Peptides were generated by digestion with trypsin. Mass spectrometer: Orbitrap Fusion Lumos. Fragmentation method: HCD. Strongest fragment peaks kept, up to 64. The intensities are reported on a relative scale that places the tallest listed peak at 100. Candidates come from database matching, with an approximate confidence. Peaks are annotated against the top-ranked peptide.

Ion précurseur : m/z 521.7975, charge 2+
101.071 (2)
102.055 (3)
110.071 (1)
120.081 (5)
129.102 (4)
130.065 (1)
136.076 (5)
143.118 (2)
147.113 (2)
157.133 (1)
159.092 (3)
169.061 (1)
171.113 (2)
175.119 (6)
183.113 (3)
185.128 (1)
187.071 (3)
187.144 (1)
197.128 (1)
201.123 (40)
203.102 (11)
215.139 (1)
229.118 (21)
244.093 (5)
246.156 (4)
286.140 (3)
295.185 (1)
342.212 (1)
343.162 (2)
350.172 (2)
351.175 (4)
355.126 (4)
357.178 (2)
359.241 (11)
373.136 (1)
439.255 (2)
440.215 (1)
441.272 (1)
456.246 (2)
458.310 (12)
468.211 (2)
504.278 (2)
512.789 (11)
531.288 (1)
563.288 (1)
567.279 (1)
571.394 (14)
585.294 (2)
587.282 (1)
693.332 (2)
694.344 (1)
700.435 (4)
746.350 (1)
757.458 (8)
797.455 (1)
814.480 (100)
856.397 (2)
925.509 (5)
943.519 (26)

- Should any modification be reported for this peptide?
  The answer is no.

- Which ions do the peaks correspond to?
  175.119 y1 +R | 246.156 y2 +A | 359.241 y3 +I | 458.310 y4 +V | 571.394 y5 +L | 700.435 y6 +E | 757.458 y7 +G | 814.480 y8 +G | 943.519 y9 +E | 229.118 b2 +VE | 286.140 b3 +G | 343.162 b4 +G | 585.294 b6 +EL | 342.212 y3-NH3 | 925.509 y9-H2O | 567.279 b6-H2O | 201.123 a2 | 512.789 p-H2O++ | 157.133 internal IA-CO | 169.061 internal EG-H2O | 185.128 internal IA | 187.071 internal EG | 244.093 internal EGG | 357.178 internal GGEL | 373.136 internal EGGE | 102.055 E immonium

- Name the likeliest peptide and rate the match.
  VEGGELVIAR, probability 0.99

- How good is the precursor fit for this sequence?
  The theoretical value, m/z 521.7982, yields a relative error of -1.4 ppm.

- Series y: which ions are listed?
  y1, y2, y3, y4, y5, y6, y7, y8 and y9.

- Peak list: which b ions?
  b2, b3, b4 and b6.